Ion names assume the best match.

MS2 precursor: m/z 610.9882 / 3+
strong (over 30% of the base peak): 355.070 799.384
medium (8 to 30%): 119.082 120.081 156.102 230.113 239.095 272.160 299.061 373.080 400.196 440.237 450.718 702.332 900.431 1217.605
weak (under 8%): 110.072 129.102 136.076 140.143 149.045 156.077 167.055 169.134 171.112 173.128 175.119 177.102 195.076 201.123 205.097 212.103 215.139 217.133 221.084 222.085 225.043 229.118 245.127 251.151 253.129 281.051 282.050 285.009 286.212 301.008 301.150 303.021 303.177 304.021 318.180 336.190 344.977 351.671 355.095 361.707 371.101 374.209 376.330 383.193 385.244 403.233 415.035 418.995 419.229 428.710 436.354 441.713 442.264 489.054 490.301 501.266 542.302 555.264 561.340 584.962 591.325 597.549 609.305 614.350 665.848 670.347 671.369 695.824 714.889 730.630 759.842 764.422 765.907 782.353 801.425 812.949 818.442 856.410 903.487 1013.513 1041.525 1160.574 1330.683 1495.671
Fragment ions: {"y1": 175.119, "y2": 303.177, "y3": 440.237, "y4": 555.264, "y5": 702.332, "y5++": 351.671, "y6": 799.384, "y6++": 400.196, "y7": 900.431, "y7++": 450.718, "y8": 1013.513, "y9": 1160.574, "y10": 1217.605, "y10++": 609.305, "y11": 1330.683, "y11++": 665.848, "y12++": 765.907, "y13++": 801.425, "b2": 230.113, "b3": 301.150, "b4": 501.266, "b5": 614.350, "b6": 671.369, "b6++": 336.190, "b7": 818.442, "y6-NH3": 782.353, "y7-H2O++": 441.713, "b2-H2O": 212.103, "int(IGF)": 318.180, "int(AK[Lactyl]I)": 385.244, "int(GFIT)": 419.229, "int(AK[Lactyl]IG)": 442.264, "Imm-H": 110.072, "Imm-F": 120.081}
Proposed peptides:
1. TQAK[Lactyl]IGFITPFDHQR [0.90]
PTMs: lactylation on K4; Molecular formula: C83H127N23O24; Calculated monoisotopic mass: 1829.9424 Da; Intensity explained: 42%; Bonds covered: 13 of 14; Observed mass: 1829.943 Da; Stretches of unproven order: T1-Q2

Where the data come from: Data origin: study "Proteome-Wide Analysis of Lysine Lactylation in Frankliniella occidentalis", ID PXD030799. organism=Frankliniella sp. BIOUG14947-G11. Survey of lysine lactylation across the proteome of the western flower thrips, a vector of plant viruses. Whole thrips proteins were digested and lactylated peptides were enriched with an anti-lactyllysine antibody; there are no experimental groups. Conditions of this sample: material: whole insect; extract: anti-lactyllysine immunoaffinity enrichment. Peptides were generated by digestion with trypsin. Acquisition: HCD on Q Exactive HF.